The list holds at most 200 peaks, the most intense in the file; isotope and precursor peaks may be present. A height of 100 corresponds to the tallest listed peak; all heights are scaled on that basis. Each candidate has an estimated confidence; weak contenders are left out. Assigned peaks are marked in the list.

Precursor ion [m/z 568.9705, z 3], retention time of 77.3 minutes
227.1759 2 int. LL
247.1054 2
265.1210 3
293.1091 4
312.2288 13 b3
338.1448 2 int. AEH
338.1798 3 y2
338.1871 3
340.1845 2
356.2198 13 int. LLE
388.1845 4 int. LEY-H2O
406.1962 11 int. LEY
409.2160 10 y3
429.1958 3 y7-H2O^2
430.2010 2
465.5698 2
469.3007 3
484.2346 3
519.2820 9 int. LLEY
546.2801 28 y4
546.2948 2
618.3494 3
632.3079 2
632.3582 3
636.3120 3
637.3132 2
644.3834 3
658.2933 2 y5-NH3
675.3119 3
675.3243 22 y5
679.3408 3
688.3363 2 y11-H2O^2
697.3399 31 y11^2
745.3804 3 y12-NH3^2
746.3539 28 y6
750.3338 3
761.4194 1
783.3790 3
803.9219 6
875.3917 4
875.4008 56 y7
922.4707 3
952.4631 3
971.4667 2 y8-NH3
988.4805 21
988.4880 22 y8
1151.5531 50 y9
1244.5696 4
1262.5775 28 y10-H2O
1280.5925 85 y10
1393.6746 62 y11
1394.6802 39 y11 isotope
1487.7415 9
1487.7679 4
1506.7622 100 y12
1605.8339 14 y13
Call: VVLLEYLEAEHAYR
Match probability: 99%
Formula: C79H121N19O23
Monoisotopic mass: 1703.8883 Da
Precursor mass error: +0.8 ppm
Matched intensity: 85%
Bonds covered: 12 of 13
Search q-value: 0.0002
Neutral mass: 1703.890 Da
Order not shown by the fragments: Y13-R14

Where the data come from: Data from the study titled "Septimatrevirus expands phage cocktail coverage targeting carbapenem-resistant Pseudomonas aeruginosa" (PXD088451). Septimatrevirus and Pbunavirus phages were isolated and characterized for host range against carbapenem-resistant Pseudomonas aeruginosa, cytotoxicity and cocktail stability. Proteomics was used to characterize a purified phage preparation (virion proteins); a single run is deposited. For digestion, trypsin was used. The mass spectrometer was timsTOF HT.